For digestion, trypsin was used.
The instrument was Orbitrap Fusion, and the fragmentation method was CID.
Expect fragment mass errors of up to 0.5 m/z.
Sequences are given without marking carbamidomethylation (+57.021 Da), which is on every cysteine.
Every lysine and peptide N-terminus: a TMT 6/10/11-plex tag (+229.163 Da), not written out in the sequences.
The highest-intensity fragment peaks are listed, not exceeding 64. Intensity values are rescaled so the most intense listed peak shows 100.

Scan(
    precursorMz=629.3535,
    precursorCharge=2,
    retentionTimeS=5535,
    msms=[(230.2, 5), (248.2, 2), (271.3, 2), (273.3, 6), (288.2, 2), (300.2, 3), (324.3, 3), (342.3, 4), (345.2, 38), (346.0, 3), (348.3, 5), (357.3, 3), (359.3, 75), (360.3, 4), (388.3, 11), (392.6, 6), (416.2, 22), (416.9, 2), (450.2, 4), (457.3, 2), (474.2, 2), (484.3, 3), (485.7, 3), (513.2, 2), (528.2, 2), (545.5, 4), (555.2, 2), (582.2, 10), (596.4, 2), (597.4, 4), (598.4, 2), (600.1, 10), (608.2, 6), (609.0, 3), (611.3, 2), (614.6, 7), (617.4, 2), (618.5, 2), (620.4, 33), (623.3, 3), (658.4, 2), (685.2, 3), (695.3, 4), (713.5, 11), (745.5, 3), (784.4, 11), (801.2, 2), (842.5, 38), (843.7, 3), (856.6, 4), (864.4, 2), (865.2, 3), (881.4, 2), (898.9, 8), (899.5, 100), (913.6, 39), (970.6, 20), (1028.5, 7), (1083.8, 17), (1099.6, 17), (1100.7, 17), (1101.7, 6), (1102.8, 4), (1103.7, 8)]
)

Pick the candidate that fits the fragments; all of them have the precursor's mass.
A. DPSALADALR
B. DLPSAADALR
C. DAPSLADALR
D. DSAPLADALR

The answer is C.

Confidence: very strong
Peak assignments:
ion	m/z
y2-NH3	271.3
y5++	273.3
y2	288.2
y3-NH3	342.3
b1	345.2
y3	359.3
y3 isotope	360.3
a2	388.3
b2	416.2
y4	474.2
b3	513.2
y5	545.5
prec-H2O++	620.4
y6	658.4
b5	713.5
y7	745.5
b6	784.4
y8	842.5
b7-H2O	881.4
b7	899.5
y9	913.6
b8	970.6
b9	1083.8